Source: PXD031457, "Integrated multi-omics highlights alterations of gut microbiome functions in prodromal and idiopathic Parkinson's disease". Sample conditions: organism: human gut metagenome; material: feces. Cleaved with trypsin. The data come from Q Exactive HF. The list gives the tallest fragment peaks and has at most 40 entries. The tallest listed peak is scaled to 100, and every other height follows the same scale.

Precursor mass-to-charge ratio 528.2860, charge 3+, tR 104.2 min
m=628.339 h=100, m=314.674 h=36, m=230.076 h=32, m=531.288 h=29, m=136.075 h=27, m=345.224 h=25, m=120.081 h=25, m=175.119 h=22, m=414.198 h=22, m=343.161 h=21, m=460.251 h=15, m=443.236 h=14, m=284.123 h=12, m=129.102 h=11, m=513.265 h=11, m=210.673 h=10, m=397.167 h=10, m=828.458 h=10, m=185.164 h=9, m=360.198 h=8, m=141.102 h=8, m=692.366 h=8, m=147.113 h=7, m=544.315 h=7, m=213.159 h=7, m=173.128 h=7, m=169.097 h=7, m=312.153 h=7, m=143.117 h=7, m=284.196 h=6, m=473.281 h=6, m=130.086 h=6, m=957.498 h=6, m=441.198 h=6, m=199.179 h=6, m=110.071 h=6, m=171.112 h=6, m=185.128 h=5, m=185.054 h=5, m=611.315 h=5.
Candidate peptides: {"DNLAVLESLPADVAR": "confident, 99%"}
Mods: none; Elemental formula: C68H115N19O24; Precursor mass error: -0.0 ppm; Bond coverage: 11 of 14; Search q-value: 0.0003; Measured neutral mass: 1581.836 Da
Peak annotations:
m=628.339 h=100 (y6), m=314.674 h=36 (y6++), m=230.076 h=32 (b2), m=531.288 h=29 (y5), m=136.075 h=27 (?), m=345.224 h=25 (y3), m=120.081 h=25 (?), m=175.119 h=22 (y1), m=414.198 h=22 (b4), m=343.161 h=21 (b3), m=460.251 h=15 (y4), m=443.236 h=14 (?), m=284.123 h=12 (int PAD), m=129.102 h=11 (?), m=513.265 h=11 (b5), m=210.673 h=10 (?), m=397.167 h=10 (b4-NH3), m=828.458 h=10 (y8), m=185.164 h=9 (int VL-CO), m=360.198 h=8 (?), m=141.102 h=8 (int PA-CO), m=692.366 h=8 (?), m=147.113 h=7 (?), m=544.315 h=7 (?), m=213.159 h=7 (int VL), m=173.128 h=7 (?), m=169.097 h=7 (int PA), m=312.153 h=7 (?), m=143.117 h=7 (int AV-CO), m=284.196 h=6 (int LAV), m=473.281 h=6 (?), m=130.086 h=6 (?), m=957.498 h=6 (y9), m=441.198 h=6 (?), m=199.179 h=6 (?), m=110.071 h=6 (?), m=171.112 h=6 (int AV), m=185.128 h=5 (int LA), m=185.054 h=5 (?), m=611.315 h=5 (y6-NH3).